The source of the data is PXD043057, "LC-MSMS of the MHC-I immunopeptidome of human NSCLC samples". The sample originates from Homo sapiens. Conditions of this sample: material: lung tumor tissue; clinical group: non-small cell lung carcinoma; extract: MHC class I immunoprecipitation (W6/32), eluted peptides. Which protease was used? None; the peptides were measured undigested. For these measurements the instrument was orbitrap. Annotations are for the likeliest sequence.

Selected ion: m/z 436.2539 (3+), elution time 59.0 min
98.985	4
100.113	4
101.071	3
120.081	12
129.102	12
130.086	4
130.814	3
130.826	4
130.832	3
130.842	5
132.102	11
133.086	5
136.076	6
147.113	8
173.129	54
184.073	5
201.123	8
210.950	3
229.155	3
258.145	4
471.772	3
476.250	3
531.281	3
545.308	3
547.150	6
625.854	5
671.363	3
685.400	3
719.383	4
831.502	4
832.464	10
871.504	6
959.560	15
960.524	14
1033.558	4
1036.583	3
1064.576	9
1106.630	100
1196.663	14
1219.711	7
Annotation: y_9 = 1106.630, a_2 = 173.129, y_8 = 959.560, y_1-18 = 129.102, F immonium = 120.081, b_7 = 832.464, b_2 = 201.123, y_1 = 147.113, y_10 = 1219.711, y_1-17 = 130.086, b_6 = 719.383, y_2-17 = 258.145, y_7 = 831.502, b_4 = 476.250, y_8-17(2+) = 471.772, y_9-17(2+) = 545.308, Q immonium = 101.071
Best hit: SLFQSRISLQK
Chance of being right: 99%
Modifications: none | Chemical formula: C58H99N17O17 | Calculated monoisotopic mass: 1305.7405 Da | Explained intensity: 67% | Bond coverage: 7 of 10 | Protein's organism: Homo sapiens | Neutral mass: 1305.740 Da | Order taken from the database: S5-R6, S8-Q10